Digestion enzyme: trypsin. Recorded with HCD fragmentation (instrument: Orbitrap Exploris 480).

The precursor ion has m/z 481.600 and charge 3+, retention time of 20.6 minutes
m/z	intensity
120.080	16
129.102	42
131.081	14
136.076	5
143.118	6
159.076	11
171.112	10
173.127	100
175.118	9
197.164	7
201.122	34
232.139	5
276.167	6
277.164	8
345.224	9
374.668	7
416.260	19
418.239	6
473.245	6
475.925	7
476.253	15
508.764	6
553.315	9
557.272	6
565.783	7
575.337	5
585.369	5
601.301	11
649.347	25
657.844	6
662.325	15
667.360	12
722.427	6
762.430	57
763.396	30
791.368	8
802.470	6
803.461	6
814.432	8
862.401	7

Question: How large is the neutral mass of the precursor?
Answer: 1441.778 Da, which is the difference m/z − 1.00728 multiplied by 3.

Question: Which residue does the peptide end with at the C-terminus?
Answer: Arginine, R.

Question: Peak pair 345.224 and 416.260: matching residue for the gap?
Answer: Delta = 71.036; match: alanine (A) (residue mass 71.037).

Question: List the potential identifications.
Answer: KLANTTFNHALGR (99%)

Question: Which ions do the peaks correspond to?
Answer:
* 416.260 = y4
* 120.080 = immonium F
* 667.360 = y6
* 601.301 = y11 2+
* 553.315 = y5
* 175.118 = y1
* 345.224 = y3
* 814.432 = y7
* 277.164 = y5 2+
* 475.925 = parent-NH3 3+
* 565.783 = y10 2+
* 657.844 = y12 2+
* 557.272 = y10-NH3 2+
* 508.764 = y9 2+
* 232.139 = y2

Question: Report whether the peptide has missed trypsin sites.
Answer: 1: after K1.

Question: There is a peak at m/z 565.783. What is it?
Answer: The peak at m/z 565.783 is y10 2+: the last 10 residues (NTTFNHALGR), charge 2+.

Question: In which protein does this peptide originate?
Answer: C2H2-type domain-containing protein (CELE_F57C9.4, H2KYD4), residues 551 to 563.

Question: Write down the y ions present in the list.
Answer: y1, y2, y3, y4, y5, y6, y7, y9, y10, y11 and y12.